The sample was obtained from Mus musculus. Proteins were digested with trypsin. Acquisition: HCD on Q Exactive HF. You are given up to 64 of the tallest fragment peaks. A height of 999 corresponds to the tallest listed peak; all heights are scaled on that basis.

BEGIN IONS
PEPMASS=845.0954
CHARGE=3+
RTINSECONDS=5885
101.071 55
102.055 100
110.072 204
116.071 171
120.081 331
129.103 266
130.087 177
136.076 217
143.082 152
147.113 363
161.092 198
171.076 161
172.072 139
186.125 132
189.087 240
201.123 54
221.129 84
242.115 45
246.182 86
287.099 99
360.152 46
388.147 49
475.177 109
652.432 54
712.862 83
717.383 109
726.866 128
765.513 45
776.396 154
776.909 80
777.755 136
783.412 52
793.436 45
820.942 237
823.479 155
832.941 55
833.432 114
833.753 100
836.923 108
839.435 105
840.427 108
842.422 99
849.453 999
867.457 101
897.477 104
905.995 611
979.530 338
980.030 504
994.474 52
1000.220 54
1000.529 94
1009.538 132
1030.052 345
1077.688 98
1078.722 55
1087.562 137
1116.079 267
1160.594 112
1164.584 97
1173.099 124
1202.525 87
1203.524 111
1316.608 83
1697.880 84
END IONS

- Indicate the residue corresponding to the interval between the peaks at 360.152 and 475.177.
  The difference is 115.025, which corresponds to aspartate (D), residue mass 115.027.

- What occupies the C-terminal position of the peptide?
  The residue is lysine (K).

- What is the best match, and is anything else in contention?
  STNGDTFLGGEDFDQALLRHIVK (0.99)

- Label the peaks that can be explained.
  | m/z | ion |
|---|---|
| 101.071 | imm. Q |
| 102.055 | imm. E |
| 110.072 | imm. H |
| 120.081 | imm. F |
| 129.103 | y1-H2O |
| 130.087 | y1-NH3 |
| 147.113 | y1 |
| 161.092 | a2 |
| 171.076 | b2-H2O |
| 172.072 | internal-NG |
| 189.087 | b2 |
| 246.182 | y2 |
| 287.099 | internal-NGD |
| 360.152 | b4 |
| 388.147 | internal-TNGD |
| 475.177 | b5 |
| 652.432 | y5 |
| 765.513 | y6 |
| 820.942 | y14++ |
| 849.453 | y15++ |
| 897.477 | y16-NH3++ |
| 905.995 | y16++ |
| 979.530 | y17++ |
| 980.030 | y17++ M+1 |
| 1030.052 | y18++ |
| 1077.688 | y9 |
| 1087.562 | y19++ |
| 1116.079 | y20++ |
| 1164.584 | y21-NH3++ |
| 1173.099 | y21++ |